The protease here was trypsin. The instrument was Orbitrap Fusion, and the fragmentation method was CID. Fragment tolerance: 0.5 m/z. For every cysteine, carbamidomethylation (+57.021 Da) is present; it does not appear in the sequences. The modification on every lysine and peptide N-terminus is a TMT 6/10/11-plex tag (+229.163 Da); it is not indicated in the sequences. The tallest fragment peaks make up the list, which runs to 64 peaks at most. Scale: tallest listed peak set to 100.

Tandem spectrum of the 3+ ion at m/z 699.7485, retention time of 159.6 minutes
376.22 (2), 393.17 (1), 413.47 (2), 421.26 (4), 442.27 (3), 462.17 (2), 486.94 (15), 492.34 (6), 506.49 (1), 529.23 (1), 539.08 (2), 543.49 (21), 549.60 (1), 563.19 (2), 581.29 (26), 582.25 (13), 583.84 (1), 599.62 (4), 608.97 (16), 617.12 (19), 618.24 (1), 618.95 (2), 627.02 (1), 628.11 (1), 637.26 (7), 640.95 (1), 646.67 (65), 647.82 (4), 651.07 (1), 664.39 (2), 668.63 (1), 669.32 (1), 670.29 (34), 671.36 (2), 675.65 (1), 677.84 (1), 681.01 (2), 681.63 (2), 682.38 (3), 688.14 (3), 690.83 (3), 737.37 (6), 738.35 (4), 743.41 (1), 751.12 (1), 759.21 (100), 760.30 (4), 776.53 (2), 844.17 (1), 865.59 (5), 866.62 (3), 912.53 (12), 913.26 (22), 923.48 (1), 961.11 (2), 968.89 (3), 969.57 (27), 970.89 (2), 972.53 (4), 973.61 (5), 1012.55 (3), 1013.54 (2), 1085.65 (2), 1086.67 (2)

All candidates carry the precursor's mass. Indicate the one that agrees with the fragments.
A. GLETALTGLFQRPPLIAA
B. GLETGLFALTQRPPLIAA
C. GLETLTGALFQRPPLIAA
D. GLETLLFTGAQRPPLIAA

C, sequence GLETLTGALFQRPPLIAA.

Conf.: firm
Assigned peaks: y6 581.29, y7 737.37, y8 865.59, y9 1012.55, b8 972.53, b8 2+ 486.94, b9 2+ 543.49, b10 2+ 617.12, b11 2+ 681.01, b12 2+ 759.21, b15 2+ 912.53, b16 2+ 969.57, y6 isotope 582.25, y7 isotope 738.35, y8 isotope 866.62